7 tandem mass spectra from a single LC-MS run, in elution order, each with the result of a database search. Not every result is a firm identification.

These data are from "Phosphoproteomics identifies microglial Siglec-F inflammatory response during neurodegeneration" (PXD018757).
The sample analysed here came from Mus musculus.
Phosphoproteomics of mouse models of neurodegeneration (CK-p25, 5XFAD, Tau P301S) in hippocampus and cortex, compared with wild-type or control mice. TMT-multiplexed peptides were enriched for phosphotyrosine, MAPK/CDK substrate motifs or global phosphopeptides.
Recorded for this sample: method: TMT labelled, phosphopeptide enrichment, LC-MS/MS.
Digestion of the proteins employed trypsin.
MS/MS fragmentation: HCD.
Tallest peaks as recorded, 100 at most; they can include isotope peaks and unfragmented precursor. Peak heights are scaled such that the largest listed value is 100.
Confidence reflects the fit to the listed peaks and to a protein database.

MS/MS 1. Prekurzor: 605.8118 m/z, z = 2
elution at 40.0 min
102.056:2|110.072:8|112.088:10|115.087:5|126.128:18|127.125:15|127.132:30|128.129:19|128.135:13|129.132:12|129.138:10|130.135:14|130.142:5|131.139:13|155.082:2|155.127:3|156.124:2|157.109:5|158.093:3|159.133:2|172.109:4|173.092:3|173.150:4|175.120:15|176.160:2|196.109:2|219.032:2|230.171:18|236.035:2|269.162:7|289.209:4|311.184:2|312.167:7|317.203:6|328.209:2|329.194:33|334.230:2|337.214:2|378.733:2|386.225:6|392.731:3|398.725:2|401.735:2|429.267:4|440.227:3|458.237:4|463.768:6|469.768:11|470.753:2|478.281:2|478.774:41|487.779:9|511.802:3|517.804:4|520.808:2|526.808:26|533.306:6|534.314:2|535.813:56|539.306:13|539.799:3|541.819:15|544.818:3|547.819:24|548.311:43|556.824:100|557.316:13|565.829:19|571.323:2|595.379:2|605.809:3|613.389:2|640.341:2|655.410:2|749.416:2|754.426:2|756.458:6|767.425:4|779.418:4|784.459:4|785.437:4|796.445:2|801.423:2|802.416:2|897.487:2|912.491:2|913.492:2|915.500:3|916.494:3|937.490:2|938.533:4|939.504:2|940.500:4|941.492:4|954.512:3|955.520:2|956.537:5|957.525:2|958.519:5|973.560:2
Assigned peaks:
Imm-E	102.056
Imm-R-NH3	112.088
reporter ion	126.128
reporter ion	127.125
reporter ion	127.132
reporter ion	128.129
reporter ion	128.135
reporter ion	129.132
reporter ion	129.138
reporter ion	130.135
reporter ion	130.142
reporter ion	131.139
y1-H2O	157.109
y1-NH3	158.093
y1	175.120
cleaved tag	230.171
a1	289.209
y3-H2O	311.184
y3-NH3	312.167
b1	317.203
b4-H3PO4++	328.209
y3	329.194
b2-H3PO4	386.225
b5-H3PO4++	392.731
y7-H3PO4++	398.725
y4-H2O	440.227
y4	458.237
b7-H3PO4++	469.768
prec-H3PO4++	556.824
prec++	605.809
b4-H3PO4	655.410
b5-H3PO4	784.459
y7-H3PO4	796.445
b7-H3PO4	938.533
Best match: [TMT6plex]-SS[Phospho]LREPGR
Assignment confidence: probable, 95%
Alternative assignments: -
Mods: a TMT 6/10/11-plex tag on the N-terminus and phosphorylation on S2
Theoretical neutral mass: 1209.6070 Da
Precursor mass error: +1.7 ppm
Bond coverage: 4 of 7

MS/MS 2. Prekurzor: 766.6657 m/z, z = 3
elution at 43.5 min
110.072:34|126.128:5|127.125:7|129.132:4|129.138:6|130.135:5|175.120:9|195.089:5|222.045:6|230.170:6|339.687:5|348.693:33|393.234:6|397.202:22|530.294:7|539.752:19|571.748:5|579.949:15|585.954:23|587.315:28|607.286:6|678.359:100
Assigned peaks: none made
Best match: unknown

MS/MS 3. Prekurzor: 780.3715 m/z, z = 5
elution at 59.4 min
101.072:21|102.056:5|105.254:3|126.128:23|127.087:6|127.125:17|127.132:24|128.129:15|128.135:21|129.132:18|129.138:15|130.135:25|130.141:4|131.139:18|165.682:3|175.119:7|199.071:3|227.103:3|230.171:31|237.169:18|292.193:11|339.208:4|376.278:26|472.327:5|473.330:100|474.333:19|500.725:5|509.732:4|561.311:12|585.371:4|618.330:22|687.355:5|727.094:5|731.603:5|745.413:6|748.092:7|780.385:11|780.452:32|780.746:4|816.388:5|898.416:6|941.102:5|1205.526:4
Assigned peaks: none made
Best match: unknown

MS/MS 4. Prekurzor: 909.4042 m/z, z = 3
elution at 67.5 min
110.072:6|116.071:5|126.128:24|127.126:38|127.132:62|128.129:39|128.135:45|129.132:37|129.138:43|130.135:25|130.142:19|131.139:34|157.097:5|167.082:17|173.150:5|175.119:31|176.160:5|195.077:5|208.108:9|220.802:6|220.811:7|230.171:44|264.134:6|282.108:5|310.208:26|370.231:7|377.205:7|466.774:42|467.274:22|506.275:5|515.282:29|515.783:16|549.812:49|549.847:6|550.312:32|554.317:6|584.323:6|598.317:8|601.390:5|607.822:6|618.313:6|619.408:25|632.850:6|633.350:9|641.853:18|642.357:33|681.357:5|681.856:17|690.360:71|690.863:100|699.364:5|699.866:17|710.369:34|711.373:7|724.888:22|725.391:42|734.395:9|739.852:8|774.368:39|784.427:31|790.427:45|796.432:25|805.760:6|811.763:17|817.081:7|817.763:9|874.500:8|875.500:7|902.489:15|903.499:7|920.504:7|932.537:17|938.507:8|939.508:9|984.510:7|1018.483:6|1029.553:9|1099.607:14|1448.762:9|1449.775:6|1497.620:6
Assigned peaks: none made
Best match: unknown

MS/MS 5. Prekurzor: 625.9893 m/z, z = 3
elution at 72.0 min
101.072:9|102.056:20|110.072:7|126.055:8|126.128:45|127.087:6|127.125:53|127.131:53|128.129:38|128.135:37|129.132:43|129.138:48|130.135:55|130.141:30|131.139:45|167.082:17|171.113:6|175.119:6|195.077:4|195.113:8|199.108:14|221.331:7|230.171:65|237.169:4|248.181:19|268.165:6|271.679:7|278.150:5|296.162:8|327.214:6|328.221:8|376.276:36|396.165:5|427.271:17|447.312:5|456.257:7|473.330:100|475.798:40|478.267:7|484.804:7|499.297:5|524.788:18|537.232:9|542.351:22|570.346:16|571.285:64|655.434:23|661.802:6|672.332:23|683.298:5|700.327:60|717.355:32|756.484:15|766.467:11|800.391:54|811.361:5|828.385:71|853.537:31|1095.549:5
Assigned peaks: none made
Best match: not identified

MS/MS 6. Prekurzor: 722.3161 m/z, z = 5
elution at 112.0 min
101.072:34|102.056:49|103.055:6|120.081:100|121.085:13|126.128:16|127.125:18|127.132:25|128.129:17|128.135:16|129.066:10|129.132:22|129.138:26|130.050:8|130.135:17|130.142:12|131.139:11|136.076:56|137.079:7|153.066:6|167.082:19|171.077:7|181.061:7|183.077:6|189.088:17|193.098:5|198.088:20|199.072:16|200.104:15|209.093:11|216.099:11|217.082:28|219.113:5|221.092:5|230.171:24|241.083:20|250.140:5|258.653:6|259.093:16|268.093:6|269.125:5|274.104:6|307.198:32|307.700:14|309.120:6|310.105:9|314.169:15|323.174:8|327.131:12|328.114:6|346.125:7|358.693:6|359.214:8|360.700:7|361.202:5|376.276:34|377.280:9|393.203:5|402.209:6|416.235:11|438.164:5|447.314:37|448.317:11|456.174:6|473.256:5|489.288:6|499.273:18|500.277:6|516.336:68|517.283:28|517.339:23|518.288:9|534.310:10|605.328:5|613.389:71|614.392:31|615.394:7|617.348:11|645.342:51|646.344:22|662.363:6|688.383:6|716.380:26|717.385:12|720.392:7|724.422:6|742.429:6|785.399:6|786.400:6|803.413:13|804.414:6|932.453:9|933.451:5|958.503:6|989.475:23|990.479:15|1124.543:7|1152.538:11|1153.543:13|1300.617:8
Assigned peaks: none made
Best match: unknown

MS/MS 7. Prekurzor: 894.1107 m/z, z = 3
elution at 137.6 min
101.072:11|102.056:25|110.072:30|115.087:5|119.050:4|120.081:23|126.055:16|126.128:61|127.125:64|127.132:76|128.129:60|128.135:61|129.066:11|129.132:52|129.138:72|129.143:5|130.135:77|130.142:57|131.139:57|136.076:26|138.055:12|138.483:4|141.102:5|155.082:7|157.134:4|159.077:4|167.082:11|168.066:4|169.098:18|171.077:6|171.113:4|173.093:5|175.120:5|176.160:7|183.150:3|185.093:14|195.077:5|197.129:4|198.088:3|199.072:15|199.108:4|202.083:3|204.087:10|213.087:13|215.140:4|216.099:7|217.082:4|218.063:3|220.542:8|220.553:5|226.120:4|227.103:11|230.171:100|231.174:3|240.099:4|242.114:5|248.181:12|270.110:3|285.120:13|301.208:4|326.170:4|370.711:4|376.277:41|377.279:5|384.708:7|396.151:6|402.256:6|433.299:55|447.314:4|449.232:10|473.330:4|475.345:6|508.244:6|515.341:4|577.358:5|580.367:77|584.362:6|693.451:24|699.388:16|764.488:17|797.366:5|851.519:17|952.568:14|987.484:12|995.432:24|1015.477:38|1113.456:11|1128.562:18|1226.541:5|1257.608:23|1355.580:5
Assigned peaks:
Imm-Q	101.072
Imm-E	102.056
Imm-H	110.072
Imm-F	120.081
reporter ion	126.128
reporter ion	127.125
reporter ion	127.132
reporter ion	128.129
reporter ion	128.135
reporter ion	129.132
reporter ion	129.138
reporter ion	129.143
reporter ion	130.135
reporter ion	130.142
reporter ion	131.139
Imm-Y	136.076
cleaved tag	230.171
cleaved tag M+1	231.174
y1	376.277
y1 M+1	377.279
a6	987.484
b14++	995.432
b6	1015.477
b7	1128.562
b8	1257.608
Best match: [TMT6plex]-QY[Phospho]VSEVLEFMADMHTLTK[TMT6plex]
Assignment confidence: outside chance, 25%
Alternative assignments: -